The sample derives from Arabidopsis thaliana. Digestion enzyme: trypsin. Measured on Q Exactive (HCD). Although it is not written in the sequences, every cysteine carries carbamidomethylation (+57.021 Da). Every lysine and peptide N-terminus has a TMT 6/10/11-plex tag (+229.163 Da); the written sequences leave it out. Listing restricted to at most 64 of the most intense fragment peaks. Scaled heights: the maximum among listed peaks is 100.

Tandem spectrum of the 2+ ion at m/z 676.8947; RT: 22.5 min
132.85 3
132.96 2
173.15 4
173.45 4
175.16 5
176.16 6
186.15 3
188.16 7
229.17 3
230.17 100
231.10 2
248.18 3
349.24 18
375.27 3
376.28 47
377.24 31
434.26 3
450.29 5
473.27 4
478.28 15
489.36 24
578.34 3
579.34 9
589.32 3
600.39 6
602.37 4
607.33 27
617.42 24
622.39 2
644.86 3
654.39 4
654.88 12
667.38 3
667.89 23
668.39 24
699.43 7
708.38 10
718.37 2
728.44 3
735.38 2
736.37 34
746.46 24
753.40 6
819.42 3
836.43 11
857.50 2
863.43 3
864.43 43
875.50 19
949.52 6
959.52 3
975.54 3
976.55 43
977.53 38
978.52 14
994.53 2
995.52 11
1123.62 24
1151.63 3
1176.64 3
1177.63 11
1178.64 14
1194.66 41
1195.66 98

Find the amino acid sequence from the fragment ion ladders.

Given a precursor m/z of 676.8947 and a charge of 2+, the neutral mass equals 1351.775 Da.

Take water plus a proton (19.018) as the start and read the y series from the C-terminus:
y1 376.28: +357.26 = K(+229.16)
y2 489.36: +113.08 = L/I
y3 617.42: +128.06 = Q
y4 746.46: +129.04 = E
y5 875.50: +129.04 = E
y6 976.55: +101.05 = T
Delta mass, final y ion to intact peptide (MH+): 376.23 = F with the terminal +229.16

Start at 1.007 (a proton) and follow the b series from the N-terminus:
b1 377.24: +376.23 = F with the terminal +229.16
b2 478.28: +101.04 = T
b3 607.33: +129.05 = E
b4 736.37: +129.04 = E
b5 864.43: +128.06 = Q
Last b ion to whole peptide (MH+, less water): 470.34 = tentatively K(+229.16) + L/I, order unknown

Sequence matched: FTEEQLK (theoretical mass 1351.775 Da). Note that the steps do not separate L from I.

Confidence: near certain
Identified fragments: y(1) at 376.28, y(2) at 489.36, y(3) at 617.42, y(4) at 746.46, y(5) at 875.50, y(6) at 976.55, b(1) at 377.24, b(2) at 478.28, b(3) at 607.33, b(4) at 736.37, b(5) at 864.43, y(3)-NH3 at 600.39, y(5)-H2O at 857.50, b(3)-H2O at 589.32, a(1) at 349.24, a(2) at 450.29, a(3) at 579.34, a(4) at 708.38, a(5) at 836.43, precursor-H2O++ at 667.89, precursor-NH3++ at 668.39, internal-TE at 231.10, intact tag at 230.17